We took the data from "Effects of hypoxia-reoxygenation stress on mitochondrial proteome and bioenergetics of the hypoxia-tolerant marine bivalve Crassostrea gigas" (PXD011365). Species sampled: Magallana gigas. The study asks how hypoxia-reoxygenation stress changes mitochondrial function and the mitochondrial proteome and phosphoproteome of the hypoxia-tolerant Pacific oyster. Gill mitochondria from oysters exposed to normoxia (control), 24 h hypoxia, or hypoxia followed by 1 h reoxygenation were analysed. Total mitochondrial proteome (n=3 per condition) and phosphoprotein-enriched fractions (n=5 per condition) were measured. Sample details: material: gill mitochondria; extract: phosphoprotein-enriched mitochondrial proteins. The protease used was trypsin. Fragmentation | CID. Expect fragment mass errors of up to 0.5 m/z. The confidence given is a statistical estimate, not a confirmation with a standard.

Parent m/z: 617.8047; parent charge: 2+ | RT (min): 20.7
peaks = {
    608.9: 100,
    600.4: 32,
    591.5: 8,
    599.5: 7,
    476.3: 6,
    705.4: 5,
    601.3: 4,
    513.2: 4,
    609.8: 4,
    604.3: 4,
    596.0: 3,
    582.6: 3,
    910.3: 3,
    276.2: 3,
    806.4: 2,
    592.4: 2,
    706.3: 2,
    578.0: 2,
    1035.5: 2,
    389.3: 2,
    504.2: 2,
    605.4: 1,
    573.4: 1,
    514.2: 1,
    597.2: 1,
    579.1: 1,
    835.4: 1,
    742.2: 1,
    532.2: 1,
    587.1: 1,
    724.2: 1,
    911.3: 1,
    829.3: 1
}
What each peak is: y2 +TR at 276.2, y4 +SL at 476.3, y5 +Q at 604.3, y6 +T at 705.4, y7 +T at 806.4, b5-NH3 at 513.2, p-H2O²⁺ at 608.9, b5-NH3 M+1 at 514.2, y5 M+1 at 605.4, y6 M+1 at 706.3
Leading candidate: QADNTTQSLTR (confidence 0.99)
Modified residues: none
Precursor error: -0.1 ppm
Share of listed intensity explained: 60%
Backbone bonds with an ion: 5 of 10
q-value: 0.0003
Protein: phosphatidylinositol 3-kinase (A0A8W8JNH5)
Residues: 108-118
Protein's organism: Magallana gigas
Observed mass: 1233.595 Da